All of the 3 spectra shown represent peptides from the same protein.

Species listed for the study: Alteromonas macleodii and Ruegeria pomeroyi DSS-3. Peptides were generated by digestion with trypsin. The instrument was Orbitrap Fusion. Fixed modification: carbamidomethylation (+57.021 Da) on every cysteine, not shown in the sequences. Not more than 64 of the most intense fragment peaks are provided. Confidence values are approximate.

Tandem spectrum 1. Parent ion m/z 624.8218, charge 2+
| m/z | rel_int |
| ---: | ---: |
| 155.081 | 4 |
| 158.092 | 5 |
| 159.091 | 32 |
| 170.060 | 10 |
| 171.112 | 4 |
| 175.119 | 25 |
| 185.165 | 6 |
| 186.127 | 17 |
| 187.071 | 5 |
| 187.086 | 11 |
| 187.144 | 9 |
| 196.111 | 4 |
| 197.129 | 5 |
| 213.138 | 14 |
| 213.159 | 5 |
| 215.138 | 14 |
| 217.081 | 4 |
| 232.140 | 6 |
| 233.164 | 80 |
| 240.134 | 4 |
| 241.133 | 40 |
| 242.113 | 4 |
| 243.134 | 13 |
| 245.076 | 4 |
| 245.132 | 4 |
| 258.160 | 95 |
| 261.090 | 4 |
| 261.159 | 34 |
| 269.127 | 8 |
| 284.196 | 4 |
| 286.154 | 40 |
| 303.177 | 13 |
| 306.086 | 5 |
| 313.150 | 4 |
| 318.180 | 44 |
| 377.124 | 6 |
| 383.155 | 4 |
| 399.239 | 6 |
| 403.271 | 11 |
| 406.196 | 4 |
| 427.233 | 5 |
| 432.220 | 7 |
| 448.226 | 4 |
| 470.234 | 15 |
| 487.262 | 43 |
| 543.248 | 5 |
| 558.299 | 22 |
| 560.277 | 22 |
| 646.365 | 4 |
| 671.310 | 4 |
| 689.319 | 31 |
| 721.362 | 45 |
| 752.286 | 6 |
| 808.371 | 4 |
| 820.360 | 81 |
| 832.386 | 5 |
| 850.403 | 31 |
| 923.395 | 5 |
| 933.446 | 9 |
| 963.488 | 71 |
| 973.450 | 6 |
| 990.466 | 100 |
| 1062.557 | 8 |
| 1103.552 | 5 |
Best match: WVLEYAPGSAR
Confidence: secure
Assignments: 158.092 is y1-NH3+; 159.091 is imm(W); 175.119 is y1+; 242.113 is internal PGS; 258.160 is a2+; 286.154 is b2+; 313.150 is internal APGS; 399.239 is b3+; 406.196 is internal LEY; 470.234 is y5-NH3+; 487.262 is y5+; 558.299 is y6+; 721.362 is y7+; 832.386 is y8-H2O+; 850.403 is y8+; 963.488 is y9+; 1062.557 is y10+
Probably mixed in: FLGIMEQEAGR (2+), giving 232.140 is y2+; 261.159 is b2+; 303.177 is y3+; 318.180 is b3+; 432.220 is y4+; 560.277 is y5+; 689.319 is y6+; 820.360 is y7+; 933.446 is y8+; 990.466 is y9+; 1103.552 is y10+

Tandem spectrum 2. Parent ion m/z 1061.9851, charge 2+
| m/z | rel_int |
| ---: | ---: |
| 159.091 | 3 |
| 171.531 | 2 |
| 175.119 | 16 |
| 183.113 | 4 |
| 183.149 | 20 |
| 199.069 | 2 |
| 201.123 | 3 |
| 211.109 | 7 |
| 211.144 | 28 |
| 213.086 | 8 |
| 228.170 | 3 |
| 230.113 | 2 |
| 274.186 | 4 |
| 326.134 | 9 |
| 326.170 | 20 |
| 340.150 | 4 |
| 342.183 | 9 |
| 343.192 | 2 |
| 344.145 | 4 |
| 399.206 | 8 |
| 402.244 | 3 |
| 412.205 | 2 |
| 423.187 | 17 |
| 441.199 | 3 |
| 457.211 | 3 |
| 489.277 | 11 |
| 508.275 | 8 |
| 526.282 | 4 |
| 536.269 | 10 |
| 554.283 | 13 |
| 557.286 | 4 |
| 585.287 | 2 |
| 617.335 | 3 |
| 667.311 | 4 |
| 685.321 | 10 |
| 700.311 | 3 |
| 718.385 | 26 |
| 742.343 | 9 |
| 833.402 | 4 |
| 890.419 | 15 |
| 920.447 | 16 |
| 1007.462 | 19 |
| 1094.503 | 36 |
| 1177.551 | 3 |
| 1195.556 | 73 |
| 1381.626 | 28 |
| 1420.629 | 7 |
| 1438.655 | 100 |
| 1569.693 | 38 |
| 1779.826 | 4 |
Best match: EVDPLMGWTSSSDTQSQVR
Confidence: secure
Assignments: 159.091 is imm(W); 175.119 is y1+; 183.149 is internal PL-CO; 201.123 is a2+; 211.109 is b2-H2O+; 211.144 is internal PL; 213.086 is internal DP; 230.113 is internal TQ; 274.186 is y2+; 326.134 is b3-H2O+; 326.170 is internal DPL; 342.183 is internal PLM; 344.145 is b3+; 399.206 is internal PLMG; 402.244 is y3+; 423.187 is b4-H2O+; 441.199 is b4+; 457.211 is internal DPLM; 489.277 is y4+; 526.282 is a5+; 536.269 is b5-H2O+; 554.283 is b5+; 585.287 is internal PLMGW; 617.335 is y5+; 667.311 is b6-H2O+; 685.321 is b6+; 718.385 is y6+; 742.343 is b7+; 833.402 is y7+; 890.419 is y16++; 920.447 is y8+; 1007.462 is y9+; 1094.503 is y10+; 1177.551 is y11-H2O+; 1195.556 is y11+; 1381.626 is y12+; 1420.629 is y13-H2O+; 1438.655 is y13+; 1569.693 is y14+; 1779.826 is y16+

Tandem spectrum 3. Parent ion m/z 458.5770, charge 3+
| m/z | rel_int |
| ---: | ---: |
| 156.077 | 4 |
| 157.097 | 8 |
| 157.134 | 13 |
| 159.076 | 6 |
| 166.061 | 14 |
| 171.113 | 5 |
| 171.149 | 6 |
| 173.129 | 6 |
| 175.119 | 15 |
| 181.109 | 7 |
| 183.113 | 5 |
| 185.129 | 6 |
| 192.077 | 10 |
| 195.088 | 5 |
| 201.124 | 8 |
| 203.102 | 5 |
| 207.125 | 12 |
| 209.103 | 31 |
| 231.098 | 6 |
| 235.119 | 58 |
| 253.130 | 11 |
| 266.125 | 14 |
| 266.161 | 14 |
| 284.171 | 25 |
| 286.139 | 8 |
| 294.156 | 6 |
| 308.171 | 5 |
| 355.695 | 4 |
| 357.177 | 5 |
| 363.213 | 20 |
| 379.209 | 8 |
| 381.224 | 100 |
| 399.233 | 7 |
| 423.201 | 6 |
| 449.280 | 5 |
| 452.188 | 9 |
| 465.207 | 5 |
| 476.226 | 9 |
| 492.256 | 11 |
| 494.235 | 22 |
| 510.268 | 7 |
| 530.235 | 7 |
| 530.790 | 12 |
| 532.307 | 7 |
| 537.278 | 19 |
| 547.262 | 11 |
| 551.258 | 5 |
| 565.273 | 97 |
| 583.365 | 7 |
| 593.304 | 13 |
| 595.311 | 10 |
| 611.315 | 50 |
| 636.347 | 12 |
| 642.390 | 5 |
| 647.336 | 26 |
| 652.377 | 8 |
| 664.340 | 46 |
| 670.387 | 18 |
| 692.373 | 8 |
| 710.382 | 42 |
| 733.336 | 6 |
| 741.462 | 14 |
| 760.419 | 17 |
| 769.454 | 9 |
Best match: AHGIDAVVTEPHK
Confidence: secure
Assignments: 171.113 is internal GI; 173.129 is internal VT-CO; 181.109 is a2+; 183.113 is internal VT-H2O; 195.088 is internal HG; 201.124 is internal VT; 203.102 is internal TE-CO; 207.125 is internal PH-CO; 209.103 is b2+; 231.098 is internal TE; 235.119 is internal PH; 266.125 is b3+; 266.161 is y2-H2O+; 284.171 is y2+; 286.139 is internal GID; 308.171 is internal HGI; 355.695 is y6++; 357.177 is internal GIDA; 363.213 is y3-H2O+; 379.209 is b4+; 381.224 is y3+; 423.201 is internal HGID; 465.207 is internal TEPH; 476.226 is b5-H2O+; 492.256 is y4-H2O+; 494.235 is b5+; 510.268 is y4+; 537.278 is a6+; 547.262 is b6-H2O+; 565.273 is b6+; 593.304 is y5-H2O+; 611.315 is y5+; 636.347 is a7+; 664.340 is b7+; 692.373 is y6-H2O+; 710.382 is y6+

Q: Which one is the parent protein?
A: NADH-ubiquinone oxidoreductase family protein (SPO0482, Q5LW61, Ruegeria pomeroyi).

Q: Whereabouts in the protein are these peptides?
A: WVLEYAPGSAR (23-33), EVDPLMGWTSSSDTQSQVR (34-52), AHGIDAVVTEPHK (67-79).

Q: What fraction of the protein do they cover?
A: The protein has 103 residues and they cover 43 of them (42%).